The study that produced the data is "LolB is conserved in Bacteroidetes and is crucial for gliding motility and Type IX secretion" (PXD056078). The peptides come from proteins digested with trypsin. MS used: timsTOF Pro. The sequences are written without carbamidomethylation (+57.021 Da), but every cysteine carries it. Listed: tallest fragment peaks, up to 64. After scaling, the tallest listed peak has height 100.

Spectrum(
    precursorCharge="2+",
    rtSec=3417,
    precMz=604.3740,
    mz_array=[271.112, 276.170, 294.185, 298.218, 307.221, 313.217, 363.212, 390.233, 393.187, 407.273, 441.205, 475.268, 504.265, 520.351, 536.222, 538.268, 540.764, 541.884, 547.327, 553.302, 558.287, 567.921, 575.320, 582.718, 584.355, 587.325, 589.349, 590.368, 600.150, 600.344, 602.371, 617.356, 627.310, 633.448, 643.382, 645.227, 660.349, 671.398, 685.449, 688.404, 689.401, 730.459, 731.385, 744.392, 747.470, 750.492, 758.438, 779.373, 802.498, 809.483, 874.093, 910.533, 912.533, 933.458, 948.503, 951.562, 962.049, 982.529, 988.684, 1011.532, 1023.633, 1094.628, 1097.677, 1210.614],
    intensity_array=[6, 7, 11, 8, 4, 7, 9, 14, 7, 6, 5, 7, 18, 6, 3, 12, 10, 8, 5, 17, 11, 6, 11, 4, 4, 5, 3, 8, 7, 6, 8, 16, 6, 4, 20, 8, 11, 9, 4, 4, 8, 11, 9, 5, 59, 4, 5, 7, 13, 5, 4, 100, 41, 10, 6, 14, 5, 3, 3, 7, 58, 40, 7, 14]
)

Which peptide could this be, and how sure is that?
1. IAIYNLLLFK, probability 99%

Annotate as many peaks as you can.
y2: 294.185
y3: 407.273
y4: 520.351
y6: 747.470
y7: 910.533
y8: 1023.633
b3: 298.218
b5: 575.320
b6: 688.404
y2-H2O: 276.170
y3-NH3: 390.233
y6-NH3: 730.459
b5-NH3: 558.287
a5: 547.327

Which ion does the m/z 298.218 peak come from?
You are looking at b3 at m/z 298.218, which corresponds to the first 3 residues (IAI), charge 1+.

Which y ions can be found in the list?
y2, y3, y4, y6, y7 and y8.

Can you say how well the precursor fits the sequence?
We calculate m/z 604.3761, so the error is -3.5 ppm.

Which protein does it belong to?
Uncharacterized protein (SAMN05444388_11024, A0A1M5SJK3), residues 119 to 128.